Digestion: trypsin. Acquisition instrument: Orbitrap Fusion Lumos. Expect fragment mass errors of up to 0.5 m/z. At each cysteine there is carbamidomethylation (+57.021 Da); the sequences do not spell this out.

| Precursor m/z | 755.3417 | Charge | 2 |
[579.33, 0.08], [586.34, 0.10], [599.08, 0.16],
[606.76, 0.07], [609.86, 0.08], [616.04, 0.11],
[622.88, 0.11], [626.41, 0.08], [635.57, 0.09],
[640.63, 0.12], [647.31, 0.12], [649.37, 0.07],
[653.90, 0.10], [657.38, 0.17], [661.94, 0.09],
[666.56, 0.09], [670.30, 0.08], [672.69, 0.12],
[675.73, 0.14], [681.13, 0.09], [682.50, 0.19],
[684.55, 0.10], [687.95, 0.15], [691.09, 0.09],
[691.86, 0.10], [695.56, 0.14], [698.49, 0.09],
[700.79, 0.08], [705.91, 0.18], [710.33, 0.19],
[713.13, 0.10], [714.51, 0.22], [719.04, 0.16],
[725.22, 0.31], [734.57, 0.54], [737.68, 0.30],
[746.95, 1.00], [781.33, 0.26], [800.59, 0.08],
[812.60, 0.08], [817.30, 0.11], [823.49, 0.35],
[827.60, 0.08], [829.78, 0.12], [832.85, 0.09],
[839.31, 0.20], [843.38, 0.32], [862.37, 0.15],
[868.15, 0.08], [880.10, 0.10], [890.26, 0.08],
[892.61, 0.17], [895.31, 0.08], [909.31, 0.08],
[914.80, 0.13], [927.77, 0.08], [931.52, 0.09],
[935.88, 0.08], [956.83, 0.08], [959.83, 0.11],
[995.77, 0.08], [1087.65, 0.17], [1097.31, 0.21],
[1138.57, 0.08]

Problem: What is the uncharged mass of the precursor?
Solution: 1508.669 Da = 2 × (m/z − 1.00728).

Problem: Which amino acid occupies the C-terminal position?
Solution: Lysine (K)

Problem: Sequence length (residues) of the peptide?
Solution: The peptide is 14 residues long.

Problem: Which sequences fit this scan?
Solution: QGGEEDIAMTHGHK
Match confidence: almost certain, 99%

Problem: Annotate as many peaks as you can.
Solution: 781.33 is y7 | 710.33 is y6 | 599.08 is b6-NH3 | 616.04 is b6 | 931.52 is b9 | 579.33 is y5 | 1138.57 is y10